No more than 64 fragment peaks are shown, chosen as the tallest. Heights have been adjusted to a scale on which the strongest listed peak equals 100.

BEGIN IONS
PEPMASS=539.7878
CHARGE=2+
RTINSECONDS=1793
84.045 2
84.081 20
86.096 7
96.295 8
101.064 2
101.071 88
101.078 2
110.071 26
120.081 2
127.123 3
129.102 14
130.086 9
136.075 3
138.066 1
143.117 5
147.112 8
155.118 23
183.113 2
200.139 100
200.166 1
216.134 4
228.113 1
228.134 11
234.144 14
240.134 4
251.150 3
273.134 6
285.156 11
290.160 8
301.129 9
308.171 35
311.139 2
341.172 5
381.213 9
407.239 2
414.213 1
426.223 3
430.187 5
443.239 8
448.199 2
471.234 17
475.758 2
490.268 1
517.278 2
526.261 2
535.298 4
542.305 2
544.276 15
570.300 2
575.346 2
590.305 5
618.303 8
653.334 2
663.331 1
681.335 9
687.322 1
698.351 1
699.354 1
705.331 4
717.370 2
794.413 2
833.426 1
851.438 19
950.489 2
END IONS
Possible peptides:
  (+57.02)-AVGLHYFSK (prob. 0.90)
Molecular formula: C51H75N13O13
Mass error: +0.3 ppm
Intensity explained: 80%
Bond coverage: 8 of 8
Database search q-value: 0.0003
Source protein: Outer membrane porin F (ompF, P02931)
Measured neutral mass: 1077.561 Da
Order not fixed by the main ion series: none
Identified fragments: 200.14: a2 | 101.07: a1 | 308.17: int GLH | 110.07: immonium H | 84.08: immonium K-NH3 | 851.44: y7 | 471.23: int GLHY | 544.28: y4 | 129.10: y1-H2O | 234.14: y2 | 228.13: b2 | 285.16: b3 | 301.13: int HY | 681.34: y5 | 381.21: y3 | 130.09: y1-NH3 | 147.11: y1 | 86.10: immonium L/I | 273.13: int HY-CO | 341.17: y5^2 | 216.13: y2-H2O | 535.30: b5 | 251.15: int LH | 136.08: immonium Y | 426.22: y7^2 | 407.24: int VGLH | 475.76: y8^2 | 120.08: immonium F | 311.14: int YF | 448.20: int HYF | 794.41: y6 | 526.26: y4-H2O | 833.43: y7-H2O | 414.21: b7-H2O^2

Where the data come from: Species: Escherichia coli. Proteins were digested with trypsin. Recorded with HCD fragmentation (instrument: Q Exactive).